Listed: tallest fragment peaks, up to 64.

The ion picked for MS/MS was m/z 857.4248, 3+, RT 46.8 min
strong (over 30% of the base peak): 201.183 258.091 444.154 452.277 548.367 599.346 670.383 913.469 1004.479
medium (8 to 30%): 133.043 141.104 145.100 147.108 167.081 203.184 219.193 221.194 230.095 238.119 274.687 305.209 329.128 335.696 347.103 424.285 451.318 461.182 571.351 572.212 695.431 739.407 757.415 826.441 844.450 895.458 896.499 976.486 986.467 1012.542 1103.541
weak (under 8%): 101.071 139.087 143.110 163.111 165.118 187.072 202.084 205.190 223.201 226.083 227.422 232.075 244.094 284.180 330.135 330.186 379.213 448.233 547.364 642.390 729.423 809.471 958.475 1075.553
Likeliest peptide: (itraq8)-FFASSC(cam)VPC(cam)ADQSNFPK(itraq8)
Estimated probability: 0.99
Molecular formula: C100[13C]14H172N28[15N]2O33S2
Calculated mass: 2569.2555 Da
Mass error: -1.1 ppm
Intensity explained: 69%
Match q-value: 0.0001
From protein: Transferrin-like domain-containing protein (LOC102172488, A0A452EW27)
Species: Capra hircus
Precursor neutral mass: 2569.253 Da
Peak labels:
imm(Q) 101.07
imm(C(cam)) 133.04
int(AD) 187.07
int(PC(cam)-CO) 230.10
int(C(cam)A) 232.08
int(PC(cam)) 258.09
y2++ 274.69
whole tag 305.21
int(PC(cam)A) 329.13
int(C(cam)AD) 347.10
a1 424.29
int(PC(cam)AD) 444.15
y1 451.32
b1 452.28
y2 548.37
a2 571.35
int(PC(cam)ADQ) 572.21
b2 599.35
a3 642.39
b3 670.38
y3 695.43
a4 729.42
b4-H2O 739.41
b4 757.42
y4 809.47
b5-H2O 826.44
b5 844.45
y5 896.50
a6 976.49
y15++ 986.47
b6 1004.48
a7 1075.55
b7 1103.54

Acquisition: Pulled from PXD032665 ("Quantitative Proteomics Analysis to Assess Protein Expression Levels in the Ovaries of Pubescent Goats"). The analysed material came from Capra hircus. Experimental condition: strain: Anhui white goat; material: ovary; itraq mix: prepubertal and pubertal ovaries. The peptides result from digestion with trypsin. Acquisition was done on Q Exactive HF.